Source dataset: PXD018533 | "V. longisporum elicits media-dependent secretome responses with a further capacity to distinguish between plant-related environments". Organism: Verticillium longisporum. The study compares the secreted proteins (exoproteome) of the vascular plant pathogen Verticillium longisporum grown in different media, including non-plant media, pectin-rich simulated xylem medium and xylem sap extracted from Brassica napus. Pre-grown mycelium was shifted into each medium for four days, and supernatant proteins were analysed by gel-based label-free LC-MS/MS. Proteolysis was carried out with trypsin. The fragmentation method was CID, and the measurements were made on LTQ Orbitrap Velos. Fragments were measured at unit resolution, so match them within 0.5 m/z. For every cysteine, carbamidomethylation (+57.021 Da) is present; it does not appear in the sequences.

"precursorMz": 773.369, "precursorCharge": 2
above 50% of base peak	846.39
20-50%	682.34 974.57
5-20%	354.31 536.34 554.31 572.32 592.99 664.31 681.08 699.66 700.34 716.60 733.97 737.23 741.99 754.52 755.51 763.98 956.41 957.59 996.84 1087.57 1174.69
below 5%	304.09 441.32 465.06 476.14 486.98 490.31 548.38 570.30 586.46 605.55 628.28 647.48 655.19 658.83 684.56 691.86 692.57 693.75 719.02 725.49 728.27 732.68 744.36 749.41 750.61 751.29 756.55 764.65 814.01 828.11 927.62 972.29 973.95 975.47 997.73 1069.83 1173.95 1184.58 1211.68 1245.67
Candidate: AAGTASIQPGSDWER
Confidence: 99%
Explained intensity: 52%
Cleavages seen: 8 of 14
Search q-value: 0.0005
Neutral mass: 1544.723 Da
Peaks accounted for:
846.39: y7
974.57: y8
682.34: b8-H2O
700.34: b8
554.31: b7-H2O
1087.57: y9
1174.69: y10
956.41: y8-H2O
572.32: b7
354.31: b5-H2O
441.32: b6-H2O
1245.67: y11
975.47: y8 M+1
749.41: y6
490.31: y3
304.09: y2